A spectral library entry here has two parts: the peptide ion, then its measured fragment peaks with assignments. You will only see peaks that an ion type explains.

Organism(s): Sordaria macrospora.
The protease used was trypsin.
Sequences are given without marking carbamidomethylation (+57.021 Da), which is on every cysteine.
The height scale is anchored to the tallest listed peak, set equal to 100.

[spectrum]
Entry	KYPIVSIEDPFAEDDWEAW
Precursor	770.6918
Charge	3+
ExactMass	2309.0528
- 187.09 : 3 <y(1)-H2O>
- 205.10 : 100 <y(1)>
- 275.14 : 2 <b(2)-NH3>
- 276.13 : 46 <y(2)>
- 292.17 : 4 <b(2)>
- 310.21 : 16 <int. PIV>
- 358.16 : 2 <int. IED>
- 360.11 : 2 <int. EDD>
- 360.15 : 3 <int. DPF>
- 374.21 : 3 <int. YPI>
- 387.17 : 6 <y(3)-H2O>
- 397.25 : 2 <int. PIVS>
- 431.14 : 9 <int. AEDD>
- 502.30 : 7 <b(4)>
- 546.19 : 3 <int. EDDW>
- 560.24 : 17 <int. PFAED>
- 584.35 : 2 <b(5)-NH3>
- 601.37 : 20 <b(5)>
- 675.26 : 17 <int. PFAEDD>
- 688.40 : 5 <b(6)>
- 773.49 : 2 <a(7)>
- 801.48 : 7 <b(7)>
- 930.53 : 4 <b(8)>
- 1045.55 : 44 <b(9)>
- 1289.66 : 12 <b(11)>
P(correct): 99%

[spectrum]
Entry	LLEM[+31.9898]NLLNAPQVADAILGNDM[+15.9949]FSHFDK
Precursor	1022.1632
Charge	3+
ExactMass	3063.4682
- 227.18 : 35 <b(2)>
- 262.14 : 7 <y(2)>
- 325.19 : 34 <int. PQV>
- 341.22 : 12 <int. NLL>
- 356.22 : 11 <b(3)>
- 389.11 : 25 <int. EM[+31.9898]N-H2O>
- 396.22 : 18 <int. LNAP>
- 407.12 : 8 <int. EM[+31.9898]N>
- 409.21 : 15 <y(3)>
- 411.20 : 9 <int. NAPQ>
- 511.25 : 50 <int. PQVAD>
- 519.25 : 7 <b(4)>
- 520.21 : 10 <int. LEM[+31.9898]N>
- 546.27 : 24 <y(4)>
- 582.29 : 30 <int. PQVADA>
- 616.27 : 24 <b(5)-NH3>
- 633.30 : 49 <b(5)>
- 729.35 : 10 <b(6)-NH3>
- 746.37 : 13 <b(6)>
- 859.46 : 8 <b(7)>
- 927.40 : 9 <y(7)>
- 1042.41 : 11 <y(8)>
- 1149.50 : 25 <y(10)-CH4SO>
- 1213.49 : 100 <y(10)>
- 1326.57 : 45 <y(11)>
- 1327.56 : 66 <y(11) iso1>
P(correct): 90%

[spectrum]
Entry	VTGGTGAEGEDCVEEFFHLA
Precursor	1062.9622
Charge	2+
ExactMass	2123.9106
- 173.13 : 21 <a(2)>
- 201.12 : 20 <b(2)>
- 216.10 : 17 <int. TGG>
- 340.20 : 62 <y(3)>
- 398.21 : 27 <b(5)-H2O>
- 432.20 : 18 <int. FFH>
- 487.27 : 27 <y(4)>
- 526.26 : 30 <b(7)-H2O>
- 545.28 : 16 <int. FFHL>
- 634.33 : 32 <y(5)>
- 655.31 : 26 <b(8)-H2O>
- 673.32 : 11 <b(8)>
- 763.38 : 19 <y(6)>
- 859.38 : 23 <b(10)>
- 892.42 : 25 <y(7)>
- 991.48 : 17 <y(8)>
- 1151.53 : 19 <y(9)>
- 1266.55 : 59 <y(10)>
- 1452.61 : 100 <y(12)>
- 1563.64 : 23 <y(13)-H2O>
- 1581.65 : 45 <y(13)>
- 1582.66 : 48 <y(13) iso1>
- 1652.66 : 11 <y(14)>
- 1709.71 : 23 <y(15)>
P(correct): 99%